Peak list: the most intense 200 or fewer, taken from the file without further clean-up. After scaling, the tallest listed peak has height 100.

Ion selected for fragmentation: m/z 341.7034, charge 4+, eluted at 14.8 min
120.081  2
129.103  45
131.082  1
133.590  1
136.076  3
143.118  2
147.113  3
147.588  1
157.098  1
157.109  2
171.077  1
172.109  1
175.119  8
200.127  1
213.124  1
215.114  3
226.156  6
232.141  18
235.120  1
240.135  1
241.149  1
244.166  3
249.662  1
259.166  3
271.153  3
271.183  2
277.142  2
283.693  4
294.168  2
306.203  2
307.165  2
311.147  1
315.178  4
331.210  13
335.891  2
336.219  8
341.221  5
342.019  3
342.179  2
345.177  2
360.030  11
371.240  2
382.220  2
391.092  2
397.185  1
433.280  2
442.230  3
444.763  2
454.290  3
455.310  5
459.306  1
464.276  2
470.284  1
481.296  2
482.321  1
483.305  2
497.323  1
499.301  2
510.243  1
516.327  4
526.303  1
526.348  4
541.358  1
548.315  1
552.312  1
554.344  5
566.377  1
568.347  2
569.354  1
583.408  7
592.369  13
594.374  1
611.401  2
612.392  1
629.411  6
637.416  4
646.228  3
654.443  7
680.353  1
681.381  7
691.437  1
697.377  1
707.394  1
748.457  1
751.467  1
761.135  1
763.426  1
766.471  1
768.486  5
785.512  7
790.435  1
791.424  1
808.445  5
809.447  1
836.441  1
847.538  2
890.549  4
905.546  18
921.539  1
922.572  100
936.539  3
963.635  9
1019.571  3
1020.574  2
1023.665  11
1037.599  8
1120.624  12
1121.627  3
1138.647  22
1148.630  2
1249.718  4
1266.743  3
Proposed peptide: PKTDHRLGKVGR, almost certain, 99%
Modifications: none
Elemental formula: C58H102N22O16
Theoretical neutral mass: 1362.7844 Da
Error: +0.1 ppm
Matched intensity: 56%
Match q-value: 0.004
From protein: RNA transcription, translation and transport factor protein (RTRAF, Q9Y224)
Protein's organism: Homo sapiens
Stretches of unproven order: none
Identified fragments:
175.119 y1 +R
232.141 y2 +G
331.210 y3 +V
459.306 y4 +K
516.327 y5 +G
629.411 y6 +L
785.512 y7 +R
922.572 y8 +H
1037.599 y9 +D
1138.647 y10 +T
1266.743 y11 +K
226.156 b2 +PK
442.230 b4 +TD
157.109 y1-H2O
215.114 y2-NH3
499.301 y5-NH3
768.486 y7-NH3
905.546 y8-NH3
1249.718 y11-NH3
129.103 internal VG-CO
157.098 internal VG
294.168 internal HR
345.177 internal KTD
455.310 internal RLGK
464.276 internal HRLG
510.243 internal TDHR

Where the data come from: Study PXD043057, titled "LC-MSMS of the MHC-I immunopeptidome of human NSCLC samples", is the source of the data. The sample comes from Homo sapiens. The analysis was done without digesting the sample with a protease. Recorded on orbitrap.